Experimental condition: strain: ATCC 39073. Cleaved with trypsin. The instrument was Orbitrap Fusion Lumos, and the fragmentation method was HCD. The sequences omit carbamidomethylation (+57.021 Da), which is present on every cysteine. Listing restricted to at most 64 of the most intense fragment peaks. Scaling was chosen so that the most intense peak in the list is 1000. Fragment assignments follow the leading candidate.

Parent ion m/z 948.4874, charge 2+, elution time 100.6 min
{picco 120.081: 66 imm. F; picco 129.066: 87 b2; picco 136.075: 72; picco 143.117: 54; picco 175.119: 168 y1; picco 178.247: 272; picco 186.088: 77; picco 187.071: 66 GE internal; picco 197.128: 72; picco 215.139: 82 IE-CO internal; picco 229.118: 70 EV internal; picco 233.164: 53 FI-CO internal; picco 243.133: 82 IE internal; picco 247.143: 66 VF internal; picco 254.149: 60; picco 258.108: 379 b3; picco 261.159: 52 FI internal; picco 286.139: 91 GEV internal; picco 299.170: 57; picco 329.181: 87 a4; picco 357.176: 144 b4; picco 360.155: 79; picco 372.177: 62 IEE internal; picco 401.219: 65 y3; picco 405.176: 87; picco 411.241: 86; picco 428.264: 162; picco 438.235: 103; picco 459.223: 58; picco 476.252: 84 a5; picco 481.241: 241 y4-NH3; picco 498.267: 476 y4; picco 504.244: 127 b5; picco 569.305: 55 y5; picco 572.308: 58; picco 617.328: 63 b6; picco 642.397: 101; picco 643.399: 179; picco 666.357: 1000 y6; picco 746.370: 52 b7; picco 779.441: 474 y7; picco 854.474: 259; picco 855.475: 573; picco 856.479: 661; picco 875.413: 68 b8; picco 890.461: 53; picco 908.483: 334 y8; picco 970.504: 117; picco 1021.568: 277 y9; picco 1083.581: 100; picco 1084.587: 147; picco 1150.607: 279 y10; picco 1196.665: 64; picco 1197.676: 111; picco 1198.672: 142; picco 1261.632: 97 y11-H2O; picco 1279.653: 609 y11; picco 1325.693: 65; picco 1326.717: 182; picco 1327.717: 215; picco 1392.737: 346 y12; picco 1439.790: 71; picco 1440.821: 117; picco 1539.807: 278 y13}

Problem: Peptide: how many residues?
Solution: The peptide has 17 residues.

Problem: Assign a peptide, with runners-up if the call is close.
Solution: AGEVFIEELELPAPPER (prob. 99%)

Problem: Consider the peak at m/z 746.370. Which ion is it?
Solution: The ion at m/z 746.370 is b7, corresponding to the first 7 residues (AGEVFIE), charge 1+.